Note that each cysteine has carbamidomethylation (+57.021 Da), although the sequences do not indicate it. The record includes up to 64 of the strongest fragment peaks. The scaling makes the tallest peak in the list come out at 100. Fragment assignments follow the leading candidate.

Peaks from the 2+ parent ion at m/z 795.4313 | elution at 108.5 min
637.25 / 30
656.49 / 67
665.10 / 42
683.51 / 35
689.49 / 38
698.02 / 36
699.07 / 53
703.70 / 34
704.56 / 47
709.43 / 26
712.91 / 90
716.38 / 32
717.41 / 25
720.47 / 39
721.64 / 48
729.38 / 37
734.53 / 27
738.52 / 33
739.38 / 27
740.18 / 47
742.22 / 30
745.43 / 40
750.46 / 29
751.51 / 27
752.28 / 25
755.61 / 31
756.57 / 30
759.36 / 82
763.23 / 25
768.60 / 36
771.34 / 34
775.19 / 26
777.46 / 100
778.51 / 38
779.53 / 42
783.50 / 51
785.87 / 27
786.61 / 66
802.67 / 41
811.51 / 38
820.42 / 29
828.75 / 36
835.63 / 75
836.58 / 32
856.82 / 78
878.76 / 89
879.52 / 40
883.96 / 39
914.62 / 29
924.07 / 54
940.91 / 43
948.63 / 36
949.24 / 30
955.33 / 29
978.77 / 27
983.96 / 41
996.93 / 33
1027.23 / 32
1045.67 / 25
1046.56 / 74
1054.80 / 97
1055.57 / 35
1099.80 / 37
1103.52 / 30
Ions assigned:
786.61 → parent-H2O++
779.53 → y7
811.51 → b8
683.51 → b7
955.33 → b10
ID: IVGGKDIQGSLQDIF (confident, 99%)
PTMs: none; Calculated mass: 1588.8461 Da; Precursor error: +1.2 ppm; Bond coverage: 3 of 14; Taxon: Homo sapiens; Neutral mass: 1588.848 Da

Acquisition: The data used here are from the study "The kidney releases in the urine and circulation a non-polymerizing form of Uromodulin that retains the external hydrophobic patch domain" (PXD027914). Organism(s): Homo sapiens. Sample details: method: Orbitrap Fusion Lumos, chymotrypsin digest, CID. Enzyme: chymotrypsin. Spectra were acquired by CID fragmentation. The fragment scans are low resolution (about ±0.5 m/z).